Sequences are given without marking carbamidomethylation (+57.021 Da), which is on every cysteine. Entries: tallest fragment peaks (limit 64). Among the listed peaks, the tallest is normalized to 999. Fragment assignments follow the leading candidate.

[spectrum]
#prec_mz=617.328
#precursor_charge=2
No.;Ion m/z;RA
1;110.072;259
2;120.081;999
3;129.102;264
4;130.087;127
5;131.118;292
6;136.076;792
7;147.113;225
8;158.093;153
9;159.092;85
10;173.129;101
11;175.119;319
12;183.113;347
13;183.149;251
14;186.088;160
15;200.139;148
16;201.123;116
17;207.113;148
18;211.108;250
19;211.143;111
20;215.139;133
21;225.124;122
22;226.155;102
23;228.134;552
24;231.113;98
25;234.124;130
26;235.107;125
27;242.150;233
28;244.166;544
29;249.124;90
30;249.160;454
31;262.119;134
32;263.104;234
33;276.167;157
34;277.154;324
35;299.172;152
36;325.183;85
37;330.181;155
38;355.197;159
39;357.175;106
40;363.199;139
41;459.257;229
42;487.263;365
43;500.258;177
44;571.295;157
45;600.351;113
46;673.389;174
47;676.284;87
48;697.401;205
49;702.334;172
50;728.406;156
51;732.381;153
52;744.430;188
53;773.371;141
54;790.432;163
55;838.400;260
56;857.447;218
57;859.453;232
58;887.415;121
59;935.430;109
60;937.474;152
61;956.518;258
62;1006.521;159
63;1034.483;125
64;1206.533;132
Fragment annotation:
- 147.113: y1+ +K
- 244.166: y2+ +P
- 459.257: y4+ +SQ
- 673.389: y6+ +TI
- 744.430: y7+ +A
- 859.453: y8+ +D
- 1006.521: y9+ +F
- 228.134: b2+ +LN
- 129.102: y1-H2O+
- 130.087: y1-NH3+
- 226.155: y2-H2O+
- 355.197: y3-NH3+
- 211.108: b2-NH3+
- 200.139: a2+
- 120.081: imm. F
Candidate: LNFDATISQPK (secure)
Modified residues: none | Formula: C55H88N14O18 | Monoisotopic mass: 1232.6401 Da | Share of listed intensity explained: 32% | Bond coverage: 7 of 10 | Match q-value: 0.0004 | Measured neutral mass: 1232.641 Da | Residues whose order the peaks leave open: L1-N2, T6-I7, S8-Q9

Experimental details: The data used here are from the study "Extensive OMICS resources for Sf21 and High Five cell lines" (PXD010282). Species listed for the study: Spodoptera frugiperda and Trichoplusia ni. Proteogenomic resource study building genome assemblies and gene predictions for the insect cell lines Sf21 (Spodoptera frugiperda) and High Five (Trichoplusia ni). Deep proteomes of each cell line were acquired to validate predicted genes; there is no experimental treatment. Recorded for this sample: strain: Sf21; material: cells; extract: tryptic peptides, high pH reversed-phase prefractionated; method: MaxQuant Andromeda peak list, HCD FTMS. Digestion was done with trypsin. Note that fragments of known charge are reported as if singly charged.